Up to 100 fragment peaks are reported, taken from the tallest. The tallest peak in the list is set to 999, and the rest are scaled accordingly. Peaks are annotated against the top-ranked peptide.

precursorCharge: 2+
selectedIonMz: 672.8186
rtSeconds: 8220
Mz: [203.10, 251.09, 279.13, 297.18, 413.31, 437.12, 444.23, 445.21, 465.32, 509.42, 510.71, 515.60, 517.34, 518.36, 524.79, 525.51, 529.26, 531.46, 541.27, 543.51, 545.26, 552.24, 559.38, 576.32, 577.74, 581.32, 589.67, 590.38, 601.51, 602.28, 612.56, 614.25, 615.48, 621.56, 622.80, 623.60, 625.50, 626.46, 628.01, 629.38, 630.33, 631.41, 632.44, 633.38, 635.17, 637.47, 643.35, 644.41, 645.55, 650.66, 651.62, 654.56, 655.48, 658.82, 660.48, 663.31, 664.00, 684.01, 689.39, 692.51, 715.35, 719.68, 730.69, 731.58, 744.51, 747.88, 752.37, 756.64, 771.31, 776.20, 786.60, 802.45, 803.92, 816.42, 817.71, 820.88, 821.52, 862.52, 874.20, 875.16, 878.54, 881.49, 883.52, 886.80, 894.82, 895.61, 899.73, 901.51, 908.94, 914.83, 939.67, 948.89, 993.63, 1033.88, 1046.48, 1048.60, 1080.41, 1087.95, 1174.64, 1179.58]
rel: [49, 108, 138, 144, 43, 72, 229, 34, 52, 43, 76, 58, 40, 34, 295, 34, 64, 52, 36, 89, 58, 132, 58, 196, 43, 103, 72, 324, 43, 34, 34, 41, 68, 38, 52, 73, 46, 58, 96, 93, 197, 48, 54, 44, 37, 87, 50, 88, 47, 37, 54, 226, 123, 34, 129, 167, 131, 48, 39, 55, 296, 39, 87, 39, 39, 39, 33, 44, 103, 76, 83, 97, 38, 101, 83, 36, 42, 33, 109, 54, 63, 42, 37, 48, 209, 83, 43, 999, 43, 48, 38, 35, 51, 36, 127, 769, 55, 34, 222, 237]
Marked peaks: y2 at 297.18, y3 at 444.23, y5 at 630.33, y6 at 816.42, y8 at 1046.48, y9 at 1174.64, y10++ at 637.47, b5 at 529.26, b6 at 715.35, b7 at 802.45, b8 at 901.51, b9 at 1048.60, b9++ at 524.79, b10 at 1179.58, b10++ at 590.38, y2-H2O at 279.13, b8-H2O at 883.52, precursor-H2O++ at 664.00, y3 13C at 445.21, y5 13C at 631.41
Candidate peptides:
1. AVKDDWSVFMF, confident, 99%
Molecular formula: C64H89N13O17S; Intensity explained: 47%; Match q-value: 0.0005; Taxon: Bacillus subtilis; Measured neutral mass: 1343.623 Da; Termini: one end was not made by the enzyme

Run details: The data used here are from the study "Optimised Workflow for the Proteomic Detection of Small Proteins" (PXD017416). Source species: Bacillus subtilis subsp. subtilis str. 168. Experimental condition: strain: 168 trp+; material: cells; extract: trypsin digest; method: LTQ Orbitrap Elite, CID. The peptides come from proteins digested with trypsin. MS2 fragmentation method: CID. The fragment scans are low resolution (about ±0.5 m/z).